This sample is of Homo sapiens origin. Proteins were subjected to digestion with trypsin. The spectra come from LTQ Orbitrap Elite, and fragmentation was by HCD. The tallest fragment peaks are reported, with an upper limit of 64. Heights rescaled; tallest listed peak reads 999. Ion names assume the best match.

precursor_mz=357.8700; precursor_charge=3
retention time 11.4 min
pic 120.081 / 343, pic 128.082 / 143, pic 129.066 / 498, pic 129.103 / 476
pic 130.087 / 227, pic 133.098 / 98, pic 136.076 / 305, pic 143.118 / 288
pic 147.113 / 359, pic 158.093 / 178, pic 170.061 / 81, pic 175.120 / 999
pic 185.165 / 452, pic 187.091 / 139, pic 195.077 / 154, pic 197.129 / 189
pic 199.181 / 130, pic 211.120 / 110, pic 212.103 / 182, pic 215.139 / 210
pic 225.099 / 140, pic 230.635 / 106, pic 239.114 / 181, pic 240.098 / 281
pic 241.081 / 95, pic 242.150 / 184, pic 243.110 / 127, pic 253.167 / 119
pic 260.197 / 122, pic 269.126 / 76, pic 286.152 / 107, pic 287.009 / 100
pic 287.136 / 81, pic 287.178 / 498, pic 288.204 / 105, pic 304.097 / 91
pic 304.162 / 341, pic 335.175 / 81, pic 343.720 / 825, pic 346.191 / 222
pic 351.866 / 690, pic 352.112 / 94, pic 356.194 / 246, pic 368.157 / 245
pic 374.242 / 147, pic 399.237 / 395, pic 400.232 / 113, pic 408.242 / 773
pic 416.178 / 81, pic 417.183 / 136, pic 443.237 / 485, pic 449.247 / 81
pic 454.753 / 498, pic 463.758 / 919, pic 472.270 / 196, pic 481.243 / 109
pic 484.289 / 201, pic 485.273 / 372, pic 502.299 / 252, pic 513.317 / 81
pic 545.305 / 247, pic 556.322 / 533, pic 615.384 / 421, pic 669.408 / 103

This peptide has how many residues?
Its length is 8 residues.

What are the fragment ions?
{"175.120": "y1+", "463.758": "y7-NH3++", "343.720": "y5++", "408.242": "y6++", "351.866": "precursor-H2O+++", "556.322": "y4-NH3+", "287.178": "y4++", "443.237": "y3-NH3+", "399.237": "y6-H2O++", "304.162": "y2+", "240.098": "b2-NH3+", "368.157": "b3-H2O+", "472.270": "y7++", "239.114": "b2-H2O+", "158.093": "y1-NH3+", "481.243": "b4-H2O+", "286.152": "y2-H2O+", "230.635": "y3++", "669.408": "y5-NH3+", "287.136": "y2-NH3+", "449.247": "b7++"}

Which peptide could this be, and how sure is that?
1. QQELLRQ(+0.98)R (99%)

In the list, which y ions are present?
y1, y2, y3, y4, y5, y6 and y7.

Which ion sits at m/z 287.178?
At m/z 287.178 the ion is y4++, which denotes the last 4 residues (LRQR), charge 2+.

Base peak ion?
You are looking at y1+ at m/z 175.120, which corresponds to the last residue (R), charge 1+.